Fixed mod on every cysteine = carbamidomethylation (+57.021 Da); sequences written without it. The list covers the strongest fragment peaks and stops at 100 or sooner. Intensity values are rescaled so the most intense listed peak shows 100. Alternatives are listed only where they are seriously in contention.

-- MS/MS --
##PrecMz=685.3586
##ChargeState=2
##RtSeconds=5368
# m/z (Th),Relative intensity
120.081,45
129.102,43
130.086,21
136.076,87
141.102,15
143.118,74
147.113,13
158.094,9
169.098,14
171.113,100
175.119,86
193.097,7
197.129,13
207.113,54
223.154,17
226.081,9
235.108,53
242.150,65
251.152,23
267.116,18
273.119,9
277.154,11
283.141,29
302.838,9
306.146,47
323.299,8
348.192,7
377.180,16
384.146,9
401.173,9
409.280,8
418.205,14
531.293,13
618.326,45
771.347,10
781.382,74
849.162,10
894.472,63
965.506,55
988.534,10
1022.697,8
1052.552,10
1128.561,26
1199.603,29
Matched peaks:
m/z 136.076: Y immonium
m/z 143.118: a2
m/z 158.094: y1-17
m/z 171.113: b2
m/z 175.119: y1
m/z 207.113: int(AY-28)
m/z 235.108: int(AY)
m/z 242.150: b3
m/z 273.119: y2-17
m/z 277.154: int(LY)
m/z 306.146: int(AYA)
m/z 348.192: int(YAL)
m/z 401.173: y3-17
m/z 418.205: y3
m/z 531.293: y4
m/z 618.326: y5
m/z 781.382: y6
m/z 894.472: y7
m/z 965.506: y8
m/z 1128.561: y9
m/z 1199.603: y10
Proposed sequence: AVAYALYSLQDR
Match probability: 99%
Alternatives: -
Mods: none | Chemical formula: C62H96N16O19 | Calculated mass: 1368.7038 Da | Error: -0.8 ppm | Backbone bonds with an ion: 9 of 11 | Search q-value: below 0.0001 | Source protein: Large ribosomal subunit assembly factor BipA (typA, B4EZC1) | Species: Proteus mirabilis | Stretches of unproven order: A1-V2, Q10-D11

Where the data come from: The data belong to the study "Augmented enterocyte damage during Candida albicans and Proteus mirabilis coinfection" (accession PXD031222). The study covers Candida albicans and Proteus mirabilis HI4320. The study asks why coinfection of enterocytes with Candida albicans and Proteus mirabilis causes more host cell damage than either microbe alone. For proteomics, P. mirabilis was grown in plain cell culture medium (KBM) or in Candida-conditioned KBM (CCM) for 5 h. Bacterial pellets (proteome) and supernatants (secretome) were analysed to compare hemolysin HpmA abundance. Sample details: strain: HI4320; medium: KBM cell culture medium; treatment: none (unconditioned medium); time: 5 h. Cleaved with trypsin. MS used: Q Exactive HF.